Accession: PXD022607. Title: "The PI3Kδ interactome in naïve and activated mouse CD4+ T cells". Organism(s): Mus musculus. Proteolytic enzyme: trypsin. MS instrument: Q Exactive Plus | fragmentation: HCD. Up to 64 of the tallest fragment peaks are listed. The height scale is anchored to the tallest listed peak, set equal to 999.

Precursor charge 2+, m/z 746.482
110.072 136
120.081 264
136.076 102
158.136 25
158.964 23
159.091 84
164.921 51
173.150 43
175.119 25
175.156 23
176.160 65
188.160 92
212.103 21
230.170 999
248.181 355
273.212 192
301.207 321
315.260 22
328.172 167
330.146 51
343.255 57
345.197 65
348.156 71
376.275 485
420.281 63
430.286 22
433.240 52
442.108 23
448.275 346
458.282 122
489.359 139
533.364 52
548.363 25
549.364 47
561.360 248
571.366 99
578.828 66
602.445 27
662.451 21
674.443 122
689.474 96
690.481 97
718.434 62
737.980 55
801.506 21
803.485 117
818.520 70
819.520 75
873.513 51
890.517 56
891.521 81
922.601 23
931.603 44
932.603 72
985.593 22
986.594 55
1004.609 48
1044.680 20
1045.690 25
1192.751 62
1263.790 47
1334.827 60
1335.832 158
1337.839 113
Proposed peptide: [+229.1629]-AFLLESLLK[+229.1629]
Estimated confidence: confident
Other candidates: none
Formula: C66[13C]8H124N12[15N]2O17; Theoretical neutral mass: 1490.9478 Da; Matched intensity: 55%; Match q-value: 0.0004; Species: Mus musculus; Order taken from the database: none
Assigned peaks: 376.275 (y1), 489.359 (y2), 602.445 (y3), 689.474 (y4), 818.520 (y5), 931.603 (y6), 1044.680 (y7), 301.207 (b1), 448.275 (b2), 561.360 (b3), 674.443 (b4), 803.485 (b5), 890.517 (b6), 985.593 (b7-18), 273.212 (a1), 420.281 (a2), 533.364 (a3), 120.081 (imm(F)), 230.170 (intact tag), 1045.690 (y7 iso1)